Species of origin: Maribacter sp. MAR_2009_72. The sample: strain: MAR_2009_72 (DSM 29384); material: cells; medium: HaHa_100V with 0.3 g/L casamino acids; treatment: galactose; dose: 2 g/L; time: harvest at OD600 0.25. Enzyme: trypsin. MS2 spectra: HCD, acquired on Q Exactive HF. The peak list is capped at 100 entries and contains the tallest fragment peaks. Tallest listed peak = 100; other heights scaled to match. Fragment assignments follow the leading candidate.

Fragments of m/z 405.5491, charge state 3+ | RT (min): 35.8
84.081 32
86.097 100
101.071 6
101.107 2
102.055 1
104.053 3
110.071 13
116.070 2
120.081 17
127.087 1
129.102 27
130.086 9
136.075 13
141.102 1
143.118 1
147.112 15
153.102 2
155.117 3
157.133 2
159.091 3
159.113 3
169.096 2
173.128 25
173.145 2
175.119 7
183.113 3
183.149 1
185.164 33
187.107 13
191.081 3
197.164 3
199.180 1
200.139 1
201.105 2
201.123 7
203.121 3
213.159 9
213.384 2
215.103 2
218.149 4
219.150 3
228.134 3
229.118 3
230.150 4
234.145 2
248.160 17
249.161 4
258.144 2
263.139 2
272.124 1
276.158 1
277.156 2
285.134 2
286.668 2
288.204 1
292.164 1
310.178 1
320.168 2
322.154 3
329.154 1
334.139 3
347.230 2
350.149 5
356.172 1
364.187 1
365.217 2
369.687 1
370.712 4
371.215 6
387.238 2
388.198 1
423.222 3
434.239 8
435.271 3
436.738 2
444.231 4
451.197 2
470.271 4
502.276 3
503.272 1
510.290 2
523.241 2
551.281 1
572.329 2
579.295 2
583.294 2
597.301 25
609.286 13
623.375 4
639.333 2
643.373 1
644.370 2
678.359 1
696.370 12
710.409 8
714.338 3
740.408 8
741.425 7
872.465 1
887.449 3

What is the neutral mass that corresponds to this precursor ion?
(m/z − 1.00728) × 3 = 1213.625 Da.

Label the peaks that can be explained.
147.112 is y1 +K; 218.149 is y2 +A; 365.217 is y3 +F; 183.113 is y3^2+; 502.276 is y4 +H; 639.333 is y5 +H; 320.168 is y5^2+; 887.449 is y7 +FT; 444.231 is y7^2+; 551.281 is y9^2+ +DV; 229.118 is b2 +LD; 129.102 is y1-18; 130.086 is y1-17; 200.139 is y2-18; 310.178 is b3-18; 201.123 is a2; 356.172 is internal-HFA; 523.241 is internal-FTHH; 84.081 is imm K-17; 86.097 is imm L/I; 101.107 is imm K; 110.071 is imm H; 120.081 is imm F

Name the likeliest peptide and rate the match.
LDVFTHHFAK
Confidence: confident, 99%
Runners-up: n/a

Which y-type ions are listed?
y1, y2, y3, y4, y5, y7 and y9.

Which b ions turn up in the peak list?
b2.

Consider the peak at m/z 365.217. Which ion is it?
The ion at m/z 365.217 is y3, corresponding to the last 3 residues (FAK), charge 1+.